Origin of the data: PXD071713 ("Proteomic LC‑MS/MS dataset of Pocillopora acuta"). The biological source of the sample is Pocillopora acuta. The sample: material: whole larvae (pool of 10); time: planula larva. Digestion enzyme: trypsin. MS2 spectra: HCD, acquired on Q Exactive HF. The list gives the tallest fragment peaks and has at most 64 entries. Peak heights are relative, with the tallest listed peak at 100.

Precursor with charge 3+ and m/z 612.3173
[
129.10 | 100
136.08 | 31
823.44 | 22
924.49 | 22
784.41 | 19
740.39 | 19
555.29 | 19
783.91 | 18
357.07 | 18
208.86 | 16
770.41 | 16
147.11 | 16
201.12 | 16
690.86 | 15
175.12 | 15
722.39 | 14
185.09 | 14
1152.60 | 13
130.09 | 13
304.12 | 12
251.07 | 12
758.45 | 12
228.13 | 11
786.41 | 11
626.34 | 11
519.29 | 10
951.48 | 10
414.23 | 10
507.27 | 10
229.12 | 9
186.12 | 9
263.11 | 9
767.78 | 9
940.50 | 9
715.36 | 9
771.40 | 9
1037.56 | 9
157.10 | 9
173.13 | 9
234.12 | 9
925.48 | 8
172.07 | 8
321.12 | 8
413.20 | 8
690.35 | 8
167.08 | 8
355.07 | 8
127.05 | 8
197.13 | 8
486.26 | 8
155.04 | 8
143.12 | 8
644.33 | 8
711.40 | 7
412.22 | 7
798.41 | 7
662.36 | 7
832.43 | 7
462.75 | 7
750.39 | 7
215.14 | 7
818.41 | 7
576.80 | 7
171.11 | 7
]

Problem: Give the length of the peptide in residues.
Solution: Residue count: 17.

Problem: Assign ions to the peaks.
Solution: y1 +R 175.12, y4 +GQF 507.27, y6 +SK 722.39, y7 +T 823.44, y7(2+) 412.22, y8 +T 924.49, y8(2+) 462.75, y9 +I 1037.56, y9(2+) 519.29, y10 +D 1152.60, y10(2+) 576.80, y11(2+) +V 626.34, y12(2+) +E 690.86, y13(2+) +V 740.39, y14(2+) +S 783.91, y15(2+) +P 832.43, y15(3+) 555.29, b2 +GN 172.07, b2-NH3 155.04, internal-PSVE 413.20, y14(2+) iso1 784.41

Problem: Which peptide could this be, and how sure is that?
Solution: GNPSVEVDITTSKGQFR, near certain